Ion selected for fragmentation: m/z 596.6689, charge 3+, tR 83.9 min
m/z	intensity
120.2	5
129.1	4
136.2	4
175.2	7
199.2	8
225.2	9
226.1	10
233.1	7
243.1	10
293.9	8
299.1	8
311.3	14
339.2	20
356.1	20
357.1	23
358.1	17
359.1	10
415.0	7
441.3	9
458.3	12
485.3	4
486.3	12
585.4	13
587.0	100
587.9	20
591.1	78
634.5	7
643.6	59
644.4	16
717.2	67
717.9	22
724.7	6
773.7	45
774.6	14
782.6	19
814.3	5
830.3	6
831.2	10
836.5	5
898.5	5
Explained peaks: 175.2 -> y_1 +R; 458.3 -> y_3 +WP; 587.0 -> y_10^2+; 643.6 -> y_11^2+ +L; 717.2 -> y_12^2+ +F; 773.7 -> y_13^2+ +L; 830.3 -> y_14^2+ +N; 243.1 -> b_2 +QN; 356.1 -> b_3 +L; 441.3 -> y_3-17; 898.5 -> y_7-17; 634.5 -> y_11-18^2+; 225.2 -> b_2-18; 226.1 -> b_2-17; 339.2 -> b_3-17; 485.3 -> b_4-18; 486.3 -> b_4-17; 591.1 -> precursor-18^3+; 120.2 -> immonium F
Call: QNLFLGSLTSRLWPR
Certainty: 0.99
Formula: C82H130N24O21
Calculated monoisotopic mass: 1786.9842 Da
Explained intensity: 67%
Protein match: Mitochondrial import inner membrane translocase subunit TIM50 (TIMM50, Q3ZCQ8)
Precursor neutral mass: 1786.985 Da
Residues the ladder does not order: G6-L12, W13-P14

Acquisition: Sample from Homo sapiens. Sample details: strain: MDA-MB-231; material: cell lysate; treatment: plated on fibrillar type I collagen; time: 90 min on collagen; extract: anti-GFP immunoprecipitation (GFP-Trap), on-bead digest. enzyme=trypsin. Measured on Orbitrap Fusion (HCD). The fragment scans are low resolution (about ±0.5 m/z).